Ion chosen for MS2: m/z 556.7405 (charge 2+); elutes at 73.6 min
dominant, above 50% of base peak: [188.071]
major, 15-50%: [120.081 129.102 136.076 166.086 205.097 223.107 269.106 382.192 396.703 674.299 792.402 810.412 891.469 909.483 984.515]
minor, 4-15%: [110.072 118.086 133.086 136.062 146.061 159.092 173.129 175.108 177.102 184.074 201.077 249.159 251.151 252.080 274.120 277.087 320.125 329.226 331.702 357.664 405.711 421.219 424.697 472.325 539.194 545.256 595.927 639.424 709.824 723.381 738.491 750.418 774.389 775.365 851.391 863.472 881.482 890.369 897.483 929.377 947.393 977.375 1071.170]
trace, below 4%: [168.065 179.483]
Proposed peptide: MHIYETDGF (99%)
PTMs: none | Formula: C50H69N11O16S | Calculated mass: 1111.4644 Da | Bond coverage: 6 of 8 | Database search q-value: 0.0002 | Protein match: 2-aminoethanethiol dioxygenase (ADO, Q96SZ5) | Organism: Homo sapiens | Observed mass: 1111.466 Da | Order not shown by the fragments: M1-H2, T6-D7
Fragment matches: 110.072 imm H | 120.081 imm F | 136.076 imm Y | 166.086 y1 | 205.097 y2-H2O | 223.107 y2 | 269.106 b2 | 320.125 y3-H2O | 382.192 b3 | 545.256 b4 | 674.299 b5 | 890.369 b7 | 929.377 b8-H2O | 947.393 b8

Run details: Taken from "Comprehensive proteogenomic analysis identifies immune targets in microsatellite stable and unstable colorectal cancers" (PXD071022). organism=Homo sapiens. Sample details: material: primary tumor tissue (colon); clinical group: colorectal adenocarcinoma; extract: HLA class I peptides (W6/32 immunoprecipitation). The samples were not digested with a protease. The mass spectrometer was Orbitrap Ascend.